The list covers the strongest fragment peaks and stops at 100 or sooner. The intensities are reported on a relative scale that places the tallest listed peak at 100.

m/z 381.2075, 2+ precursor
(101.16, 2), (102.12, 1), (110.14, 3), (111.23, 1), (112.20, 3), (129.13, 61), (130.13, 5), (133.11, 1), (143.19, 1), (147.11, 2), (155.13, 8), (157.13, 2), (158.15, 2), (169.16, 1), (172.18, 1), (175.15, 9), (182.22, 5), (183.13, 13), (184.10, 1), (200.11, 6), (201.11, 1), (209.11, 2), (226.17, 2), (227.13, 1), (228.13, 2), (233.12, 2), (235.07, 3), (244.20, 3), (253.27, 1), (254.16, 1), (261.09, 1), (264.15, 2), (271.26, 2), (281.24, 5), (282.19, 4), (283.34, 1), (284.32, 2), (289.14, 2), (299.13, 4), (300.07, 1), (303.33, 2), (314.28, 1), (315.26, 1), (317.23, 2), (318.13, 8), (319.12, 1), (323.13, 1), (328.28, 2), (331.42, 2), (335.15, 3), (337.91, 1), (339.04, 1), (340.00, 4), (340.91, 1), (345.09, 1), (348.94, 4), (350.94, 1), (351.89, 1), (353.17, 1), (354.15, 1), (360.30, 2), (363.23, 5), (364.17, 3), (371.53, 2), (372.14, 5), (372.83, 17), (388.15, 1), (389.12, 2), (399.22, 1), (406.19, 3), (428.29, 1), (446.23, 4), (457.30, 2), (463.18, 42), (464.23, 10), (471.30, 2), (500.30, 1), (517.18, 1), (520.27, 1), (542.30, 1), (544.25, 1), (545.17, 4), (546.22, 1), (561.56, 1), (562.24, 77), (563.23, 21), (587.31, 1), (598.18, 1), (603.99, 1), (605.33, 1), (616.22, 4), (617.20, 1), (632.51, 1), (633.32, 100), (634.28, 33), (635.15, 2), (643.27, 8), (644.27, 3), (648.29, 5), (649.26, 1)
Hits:
1. KAVGAC(+57.02)R (0.99)
Calculated monoisotopic mass: 760.4014 Da; Bond coverage: 6 of 6; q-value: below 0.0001; Protein: RNA-binding protein FXR1 (Fxr1, Q61584); Location: 152-158
What each peak is:
* 175.15 = y1+
* 335.15 = y2+
* 406.19 = y3+
* 463.18 = y4+
* 562.24 = y5+
* 633.32 = y6+
* 200.11 = b2+
* 299.13 = b3+
* 157.13 = y1-H2O+
* 158.15 = y1-NH3+
* 318.13 = y2-NH3+
* 389.12 = y3-NH3+
* 446.23 = y4-NH3+
* 616.22 = y6-NH3+
* 182.22 = b2-H2O+
* 183.13 = b2-NH3+
* 281.24 = b3-H2O+
* 101.16 = a1+
* 271.26 = a3+
* 464.23 = y4+ M+1
* 563.23 = y5+ M+1
* 617.20 = y6-NH3+ M+1
* 634.28 = y6+ M+1

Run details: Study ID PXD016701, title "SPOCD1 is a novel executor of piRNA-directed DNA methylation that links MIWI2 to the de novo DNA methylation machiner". The analysed material came from Mus musculus. E16.5 foetal testes (50 per replicate) lysed hypotonically, benzonase-treated, anti-HA magnetic bead IP, Rapigest elution, trypsin digestion, STAGE-tip desalting; nanoLC (50 cm EasySpray) on Orbitrap Fusion Lumos, label-free DDA. Recorded for this sample: material: foetal testis; time: embryonic day 16.5; genotype: Spocd1 HA-tagged (Spocd1HA/+); treatment: benzonase; extract: anti-HA immunoprecipitation. Digestion was done with trypsin. Acquisition: HCD on Orbitrap Fusion Lumos. MS2 resolution: low (0.5 m/z tolerance).